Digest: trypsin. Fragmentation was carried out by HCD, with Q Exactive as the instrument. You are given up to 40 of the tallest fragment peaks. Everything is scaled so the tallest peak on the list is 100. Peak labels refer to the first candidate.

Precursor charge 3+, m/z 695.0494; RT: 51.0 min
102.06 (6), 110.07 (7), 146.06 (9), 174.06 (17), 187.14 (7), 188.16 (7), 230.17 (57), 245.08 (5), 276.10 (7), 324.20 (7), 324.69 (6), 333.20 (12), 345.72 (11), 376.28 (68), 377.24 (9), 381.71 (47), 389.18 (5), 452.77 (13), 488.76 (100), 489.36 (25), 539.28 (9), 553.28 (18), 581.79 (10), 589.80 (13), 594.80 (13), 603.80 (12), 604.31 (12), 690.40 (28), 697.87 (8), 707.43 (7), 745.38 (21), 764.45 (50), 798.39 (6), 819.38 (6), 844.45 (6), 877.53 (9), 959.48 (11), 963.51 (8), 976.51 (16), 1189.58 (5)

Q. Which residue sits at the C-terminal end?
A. Lysine, K.

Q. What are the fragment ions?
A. 376.28 -> y1 +K(tmt), 489.36 -> y2 +I, 707.43 -> y3 +W(diox), 764.45 -> y4 +G, 877.53 -> y5 +I, 377.24 -> b1 +(tmt)-F, 324.20 -> b3++ +NR, 381.71 -> b4++ +D, 976.51 -> b6 +VD, 488.76 -> b6++, 553.28 -> b7++ +E, 603.80 -> b8++ +T, 690.40 -> y3-NH3, 745.38 -> b4-NH3, 844.45 -> b5-NH3, 959.48 -> b6-NH3, 1189.58 -> b8-NH3, 594.80 -> b8-H2O++, 245.08 -> int. DE, 276.10 -> int. GW(diox), 389.18 -> int. IGW(diox), 102.06 -> imm E, 230.17 -> intact tag, 604.31 -> b8++ M+1

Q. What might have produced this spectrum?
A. (tmt)-FNRDVDETIGW(diox)IK(tmt) (fairly high)

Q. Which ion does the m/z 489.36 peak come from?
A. You are looking at y2 at m/z 489.36, which corresponds to the last 2 residues (IK), charge 1+.

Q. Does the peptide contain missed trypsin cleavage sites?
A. 1 found, after R3.